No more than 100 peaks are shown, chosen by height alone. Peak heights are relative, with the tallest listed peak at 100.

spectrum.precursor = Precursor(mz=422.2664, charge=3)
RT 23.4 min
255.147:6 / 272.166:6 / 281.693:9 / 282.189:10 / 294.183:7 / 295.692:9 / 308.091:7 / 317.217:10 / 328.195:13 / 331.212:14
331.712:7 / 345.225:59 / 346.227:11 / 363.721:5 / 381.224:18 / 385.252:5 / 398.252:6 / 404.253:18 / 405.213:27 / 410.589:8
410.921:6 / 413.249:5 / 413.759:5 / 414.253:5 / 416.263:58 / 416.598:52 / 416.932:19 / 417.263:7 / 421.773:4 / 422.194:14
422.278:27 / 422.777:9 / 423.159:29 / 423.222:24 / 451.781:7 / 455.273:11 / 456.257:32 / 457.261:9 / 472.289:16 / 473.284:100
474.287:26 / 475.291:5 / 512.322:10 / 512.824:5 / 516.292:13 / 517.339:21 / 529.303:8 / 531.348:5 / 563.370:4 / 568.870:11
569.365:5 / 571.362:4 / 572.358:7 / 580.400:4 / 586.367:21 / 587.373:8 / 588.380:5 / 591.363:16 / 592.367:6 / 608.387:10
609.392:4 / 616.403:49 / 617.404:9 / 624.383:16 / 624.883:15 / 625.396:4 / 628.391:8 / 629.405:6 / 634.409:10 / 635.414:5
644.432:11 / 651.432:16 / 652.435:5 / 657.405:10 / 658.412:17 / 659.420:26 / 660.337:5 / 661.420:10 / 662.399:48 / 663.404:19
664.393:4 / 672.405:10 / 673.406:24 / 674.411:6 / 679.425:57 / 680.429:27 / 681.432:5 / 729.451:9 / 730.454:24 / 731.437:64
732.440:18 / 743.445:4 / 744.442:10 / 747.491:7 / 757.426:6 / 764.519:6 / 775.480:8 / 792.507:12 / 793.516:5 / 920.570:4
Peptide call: QLRPLAIQLGR
Confidence: 0.99
Mods: none
Molecular formula: C56H101N19O14
Mass error: -0.1 ppm
Bond coverage: 7 of 10
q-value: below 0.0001
Neutral mass: 1263.777 Da
Residues whose order the peaks leave open: P4-L5, L9-R11
Identified fragments: 473.284 = y4, 345.225 = y3, 416.263 = precursor-H2O+++, 679.425 = b6, 416.598 = precursor-H2O+++ iso1, 662.399 = b6-NH3, 456.257 = y4-NH3, 680.429 = b6 iso1, 474.287 = y4 iso1, 586.367 = y5, 663.404 = b6-NH3 iso1, 416.932 = precursor-H2O+++ iso2, 381.224 = b3-NH3, 651.432 = a6, 591.363 = b5-NH3, 331.212 = b6-H2O++, 328.195 = y3-NH3, 792.507 = b7, 346.227 = y3 iso1, 455.273 = y4-H2O, 568.870 = y10++, 657.405 = y6, 661.420 = b6-H2O, 512.322 = y9++, 608.387 = b5, 457.261 = y4-NH3 iso1, 295.692 = b5-H2O++, 587.373 = y5 iso1, 775.480 = b7-NH3, 331.712 = b6-H2O++ iso1, 451.781 = b8-H2O++, 417.263 = precursor-H2O+++ iso3, 592.367 = b5-NH3 iso1, 764.519 = a7, 398.252 = b3, 512.824 = y9++ iso1, 681.432 = b6 iso2, 475.291 = y4 iso2, 588.380 = y5 iso2, 652.435 = a6 iso1, 793.516 = b7 iso1, 920.570 = b8, 609.392 = b5 iso1

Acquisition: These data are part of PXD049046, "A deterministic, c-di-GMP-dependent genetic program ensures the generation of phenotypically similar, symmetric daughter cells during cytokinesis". Taxon: Myxococcus xanthus. The sample: material: cells; treatment: biotin 100 µM and cephalexin 35 µg/ml; time: 4 h; medium: 1% CTT liquid medium; extract: streptavidin enrichment of biotinylated proteins, on-bead tryptic digest. Enzymatic digestion was performed using trypsin. How were the spectra acquired? On Orbitrap Exploris 480, using HCD.